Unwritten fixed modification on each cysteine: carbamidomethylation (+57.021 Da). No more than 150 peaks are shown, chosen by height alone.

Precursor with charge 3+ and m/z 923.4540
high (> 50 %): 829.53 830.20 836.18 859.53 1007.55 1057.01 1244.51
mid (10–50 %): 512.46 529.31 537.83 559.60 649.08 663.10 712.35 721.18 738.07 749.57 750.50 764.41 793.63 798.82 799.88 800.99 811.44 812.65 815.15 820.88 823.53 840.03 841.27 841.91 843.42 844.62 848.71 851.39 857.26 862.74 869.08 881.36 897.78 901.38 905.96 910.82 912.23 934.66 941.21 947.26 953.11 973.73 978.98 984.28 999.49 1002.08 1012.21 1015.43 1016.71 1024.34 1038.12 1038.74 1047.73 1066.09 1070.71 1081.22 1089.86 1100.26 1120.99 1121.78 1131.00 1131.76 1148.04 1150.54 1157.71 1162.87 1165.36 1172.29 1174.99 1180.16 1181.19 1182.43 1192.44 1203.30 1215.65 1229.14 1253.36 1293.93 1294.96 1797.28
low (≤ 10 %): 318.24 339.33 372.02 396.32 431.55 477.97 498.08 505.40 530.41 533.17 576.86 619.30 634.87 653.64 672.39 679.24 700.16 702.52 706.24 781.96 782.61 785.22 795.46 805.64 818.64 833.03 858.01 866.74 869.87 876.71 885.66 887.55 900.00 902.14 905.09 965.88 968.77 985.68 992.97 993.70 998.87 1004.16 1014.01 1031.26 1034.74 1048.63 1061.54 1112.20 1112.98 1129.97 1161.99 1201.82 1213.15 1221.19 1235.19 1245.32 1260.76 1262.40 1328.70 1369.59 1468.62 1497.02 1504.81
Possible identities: unknown
Measured neutral mass: 2767.340 Da

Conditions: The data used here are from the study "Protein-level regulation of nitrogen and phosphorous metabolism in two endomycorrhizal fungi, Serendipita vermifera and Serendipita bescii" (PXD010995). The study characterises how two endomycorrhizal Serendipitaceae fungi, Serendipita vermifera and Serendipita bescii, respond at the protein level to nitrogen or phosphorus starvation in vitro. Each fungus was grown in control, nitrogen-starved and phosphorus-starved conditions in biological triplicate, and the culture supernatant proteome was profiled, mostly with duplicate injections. Sample conditions: organism: Serendipita bescii; method: 2D LC-MS/MS, LTQ Orbitrap. Protease used: trypsin. Fragment tolerance: 0.5 m/z.